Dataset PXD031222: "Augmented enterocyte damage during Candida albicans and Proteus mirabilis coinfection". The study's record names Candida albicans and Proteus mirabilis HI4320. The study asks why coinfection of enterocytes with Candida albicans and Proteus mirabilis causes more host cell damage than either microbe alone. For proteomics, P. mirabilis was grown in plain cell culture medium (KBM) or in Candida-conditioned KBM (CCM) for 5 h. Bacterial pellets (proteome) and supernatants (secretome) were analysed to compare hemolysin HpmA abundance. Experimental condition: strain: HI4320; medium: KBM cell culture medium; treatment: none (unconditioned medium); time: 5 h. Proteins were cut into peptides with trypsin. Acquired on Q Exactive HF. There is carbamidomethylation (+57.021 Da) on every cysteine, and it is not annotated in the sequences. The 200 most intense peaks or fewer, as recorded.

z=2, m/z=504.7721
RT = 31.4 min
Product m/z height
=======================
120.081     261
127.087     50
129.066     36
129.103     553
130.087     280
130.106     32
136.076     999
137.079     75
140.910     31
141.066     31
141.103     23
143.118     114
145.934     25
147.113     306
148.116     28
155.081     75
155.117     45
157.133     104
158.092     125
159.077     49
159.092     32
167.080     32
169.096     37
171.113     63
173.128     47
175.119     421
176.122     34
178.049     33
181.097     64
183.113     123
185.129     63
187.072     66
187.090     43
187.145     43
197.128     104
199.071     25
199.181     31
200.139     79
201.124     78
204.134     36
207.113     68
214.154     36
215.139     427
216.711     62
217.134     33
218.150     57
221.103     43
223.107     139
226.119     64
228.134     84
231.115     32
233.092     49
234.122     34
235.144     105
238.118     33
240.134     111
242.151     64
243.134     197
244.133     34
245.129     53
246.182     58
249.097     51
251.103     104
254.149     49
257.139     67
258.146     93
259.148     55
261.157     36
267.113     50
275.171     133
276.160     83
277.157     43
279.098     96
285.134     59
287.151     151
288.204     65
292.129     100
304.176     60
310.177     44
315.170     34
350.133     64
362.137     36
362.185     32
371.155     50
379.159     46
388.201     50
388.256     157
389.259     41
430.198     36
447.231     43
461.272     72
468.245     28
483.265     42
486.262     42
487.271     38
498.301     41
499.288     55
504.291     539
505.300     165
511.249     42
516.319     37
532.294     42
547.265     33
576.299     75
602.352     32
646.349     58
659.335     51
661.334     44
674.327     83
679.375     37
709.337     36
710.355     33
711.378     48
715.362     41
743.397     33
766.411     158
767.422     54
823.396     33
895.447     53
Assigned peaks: 147.113 is y1 | 218.150 is y2 | 275.171 is y3 | 388.256 is y4 | 516.319 is y5 | 679.375 is y6 | 766.411 is y7 | 895.447 is y8 | 243.134 is b2 | 129.103 is y1-H2O | 130.087 is y1-NH3 | 200.139 is y2-H2O | 201.124 is y2-NH3 | 258.146 is y3-NH3 | 499.288 is y5-NH3 | 215.139 is a2 | 242.151 is LGA internal | 379.159 is SYQ internal | 136.076 is imm. Y | 130.106 is y1-H2O iso1 | 137.079 is imm. Y iso1 | 148.116 is y1 iso1 | 389.259 is y4 iso1
Peptide: LESYQLGAK [0.99]
Modifications: none
Chemical formula: C45H73N11O15
Theoretical neutral mass: 1007.5288 Da
Precursor error: +0.9 ppm
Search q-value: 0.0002
Protein: Pyruvate kinase (pykF, B4EWN5)
Precursor neutral mass: 1007.530 Da
Order not fixed by the main ion series: none